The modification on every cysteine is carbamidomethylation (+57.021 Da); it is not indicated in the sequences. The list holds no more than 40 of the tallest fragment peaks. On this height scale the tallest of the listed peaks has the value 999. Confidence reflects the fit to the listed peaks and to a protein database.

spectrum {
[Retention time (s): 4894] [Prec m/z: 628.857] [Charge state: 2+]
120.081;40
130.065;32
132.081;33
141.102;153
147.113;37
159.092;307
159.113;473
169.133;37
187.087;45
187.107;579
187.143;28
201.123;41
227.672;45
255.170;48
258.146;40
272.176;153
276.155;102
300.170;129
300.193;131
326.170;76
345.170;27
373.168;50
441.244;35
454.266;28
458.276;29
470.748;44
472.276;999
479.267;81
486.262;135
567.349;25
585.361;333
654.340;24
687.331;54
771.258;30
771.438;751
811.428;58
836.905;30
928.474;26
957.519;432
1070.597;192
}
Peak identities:
- y1, 147.113
- imm W, 159.092
- a2, 159.113
- b2, 187.107
- y2-H2O, 258.146
- LW-CO internal, 272.176
- y2, 276.155
- LW internal, 300.170
- b3, 300.193
- PVE internal, 326.170
- WW-CO internal, 345.170
- WW internal, 373.168
- y4-H2O, 454.266
- y7-NH3^2, 470.748
- y4, 472.276
- y7^2, 479.267
- y5-H2O, 567.349
- y5, 585.361
- b5-H2O, 654.340
- y6, 771.438
- y7, 957.519
- y8, 1070.597
Peptide: SVLWWLPVEK
Confidence: 0.99
Modified residues: none
Monoisotopic mass: 1255.6965 Da
Share of listed intensity explained: 85%
Bonds covered: 7 of 9
From protein: Inactive C-alpha-formylglycine-generating enzyme 2 (SUMF2, Q8NBJ7)
Species: Homo sapiens
Observed mass: 1255.699 Da

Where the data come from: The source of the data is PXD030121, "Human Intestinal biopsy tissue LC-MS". The sample was prepared from Homo sapiens. Experimental condition: material: colon biopsy tissue; clinical group: severe ulcerative colitis; treatment: none (no infliximab history). The protease here was trypsin. How were the spectra acquired? On Orbitrap Exploris 480, using HCD.